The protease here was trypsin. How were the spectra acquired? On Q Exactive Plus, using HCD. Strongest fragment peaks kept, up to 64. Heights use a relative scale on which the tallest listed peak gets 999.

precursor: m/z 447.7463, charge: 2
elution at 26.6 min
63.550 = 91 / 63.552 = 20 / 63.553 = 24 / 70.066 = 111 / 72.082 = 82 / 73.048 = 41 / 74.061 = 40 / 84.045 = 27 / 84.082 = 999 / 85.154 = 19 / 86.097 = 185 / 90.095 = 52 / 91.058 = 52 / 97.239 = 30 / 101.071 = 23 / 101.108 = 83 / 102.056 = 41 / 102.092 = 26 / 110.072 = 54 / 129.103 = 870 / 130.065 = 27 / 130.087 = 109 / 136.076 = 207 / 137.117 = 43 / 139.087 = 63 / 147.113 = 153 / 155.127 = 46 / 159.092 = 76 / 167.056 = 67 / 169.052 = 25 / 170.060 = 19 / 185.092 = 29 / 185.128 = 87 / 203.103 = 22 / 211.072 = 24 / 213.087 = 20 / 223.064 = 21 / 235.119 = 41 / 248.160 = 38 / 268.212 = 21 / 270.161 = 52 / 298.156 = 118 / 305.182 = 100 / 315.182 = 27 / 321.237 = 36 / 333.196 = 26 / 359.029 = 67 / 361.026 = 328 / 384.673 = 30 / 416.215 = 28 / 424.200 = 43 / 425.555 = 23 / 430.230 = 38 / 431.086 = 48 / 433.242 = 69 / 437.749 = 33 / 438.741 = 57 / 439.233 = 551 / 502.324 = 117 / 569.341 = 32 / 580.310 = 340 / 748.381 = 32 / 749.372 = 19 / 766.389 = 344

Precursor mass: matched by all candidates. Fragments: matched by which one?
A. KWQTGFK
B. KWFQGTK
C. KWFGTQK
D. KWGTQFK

B, peptide KWFQGTK. Matched b and y ions: 5 for A, 8 for B, 6 for C and 5 for D.

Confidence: 0.99
Peak annotations:
  147.113 y1
  248.160 y2
  305.182 y3
  433.242 y4
  580.310 y5
  766.389 y6
  315.182 b2
  748.381 b6
  129.103 y1-H2O
  130.087 y1-NH3
  416.215 y4-NH3
  298.156 b2-NH3
  101.108 a1
  438.741 precursor-H2O²⁺
  439.233 precursor-NH3²⁺
  74.061 imm T
  84.045 imm Q-NH3
  84.082 imm K-NH3
  101.071 imm Q
  159.092 imm W